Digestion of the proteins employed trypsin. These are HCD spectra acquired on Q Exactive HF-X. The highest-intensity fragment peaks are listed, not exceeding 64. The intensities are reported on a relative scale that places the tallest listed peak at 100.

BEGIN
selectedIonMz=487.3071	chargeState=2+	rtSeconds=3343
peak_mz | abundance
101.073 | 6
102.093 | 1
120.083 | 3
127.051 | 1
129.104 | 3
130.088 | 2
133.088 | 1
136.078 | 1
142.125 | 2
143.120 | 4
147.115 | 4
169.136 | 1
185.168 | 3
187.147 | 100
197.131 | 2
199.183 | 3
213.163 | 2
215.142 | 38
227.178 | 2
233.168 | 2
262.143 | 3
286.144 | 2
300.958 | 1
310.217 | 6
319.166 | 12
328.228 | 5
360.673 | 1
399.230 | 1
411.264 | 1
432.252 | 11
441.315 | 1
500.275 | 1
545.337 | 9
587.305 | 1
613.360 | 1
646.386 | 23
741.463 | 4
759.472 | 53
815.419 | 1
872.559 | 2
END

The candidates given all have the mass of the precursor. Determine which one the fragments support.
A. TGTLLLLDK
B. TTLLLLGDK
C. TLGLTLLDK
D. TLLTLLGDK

Pick D, TLLTLLGDK. b and y ions matched to peaks: 3 for A, 6 for B, 5 for C and 10 for D.

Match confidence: 99%
Annotation: 129.104 -> y1-H2O, 130.088 -> y1-NH3, 147.115 -> y1, 187.147 -> a2, 197.131 -> b2-H2O, 199.183 -> internal LL-CO, 215.142 -> b2, 227.178 -> internal LL, 262.143 -> y2, 286.144 -> internal LGD, 310.217 -> b3-H2O, 319.166 -> y3, 328.228 -> b3, 399.230 -> internal LLGD, 411.264 -> b4-H2O, 432.252 -> y4, 441.315 -> internal LLTL, 545.337 -> y5, 646.386 -> y6, 741.463 -> y7-H2O, 759.472 -> y7, 872.559 -> y8